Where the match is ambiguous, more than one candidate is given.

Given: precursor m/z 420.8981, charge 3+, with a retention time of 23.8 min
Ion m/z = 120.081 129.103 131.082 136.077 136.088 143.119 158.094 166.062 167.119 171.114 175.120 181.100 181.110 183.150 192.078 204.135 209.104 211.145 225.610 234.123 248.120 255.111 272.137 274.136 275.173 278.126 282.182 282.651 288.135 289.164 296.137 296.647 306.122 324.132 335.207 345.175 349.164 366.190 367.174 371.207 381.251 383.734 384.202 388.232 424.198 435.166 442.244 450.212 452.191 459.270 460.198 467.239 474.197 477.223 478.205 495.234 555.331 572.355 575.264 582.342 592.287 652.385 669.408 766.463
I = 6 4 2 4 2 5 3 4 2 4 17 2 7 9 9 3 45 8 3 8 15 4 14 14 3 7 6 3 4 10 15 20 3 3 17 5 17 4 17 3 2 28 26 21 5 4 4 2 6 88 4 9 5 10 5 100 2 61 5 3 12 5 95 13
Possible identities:
1. AHSAQPPLAVNR - firm
Formula: C54H89N19O16
Monoisotopic mass: 1259.6735 Da
Matched intensity: 84%
Bonds covered: 10 of 11
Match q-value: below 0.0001
From protein: HECT-type E3 ubiquitin transferase (LOC113492745, A0A7E5VD20)
Position in protein: 2326-2337
Species: Trichoplusia ni
Neutral mass: 1259.672 Da
Order not fixed by the main ion series: A1-H2
Marked peaks: 143.119 (internal AV-CO) | 158.094 (y1-NH3) | 171.114 (internal AV) | 175.120 (y1) | 181.110 (a2) | 183.150 (internal PL-CO) | 209.104 (b2) | 211.145 (internal PL) | 248.120 (b5²⁺) | 272.137 (y2-NH3) | 278.126 (b3-H2O) | 282.182 (internal PLA) | 288.135 (b6-NH3²⁺) | 289.164 (y2) | 296.137 (b3) | 296.647 (b6²⁺) | 335.207 (y6²⁺) | 345.175 (b7²⁺) | 349.164 (b4-H2O) | 367.174 (b4) | 371.207 (y3-NH3) | 381.251 (internal PLAV) | 383.734 (y7²⁺) | 388.232 (y3) | 424.198 (internal HSAQ) | 442.244 (y4-NH3) | 459.270 (y4) | 467.239 (a5) | 477.223 (b5-H2O) | 478.205 (b5-NH3) | 495.234 (b5) | 555.331 (y5-NH3) | 572.355 (y5) | 575.264 (b6-NH3) | 592.287 (b6) | 652.385 (y6-NH3) | 669.408 (y6) | 766.463 (y7)

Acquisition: Derived from Trichoplusia ni. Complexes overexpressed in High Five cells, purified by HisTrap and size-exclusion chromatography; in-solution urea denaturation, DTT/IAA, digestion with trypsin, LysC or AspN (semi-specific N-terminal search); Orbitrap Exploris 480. Recorded for this sample: strain: High Five cells; material: purified recombinant human UBR4/KCMF1/CALM1 complex with copurified insect proteins; extract: HisTrap affinity and size-exclusion purification. Digestion was done with trypsin. Fragmentation: HCD; instrument: Orbitrap Exploris 480.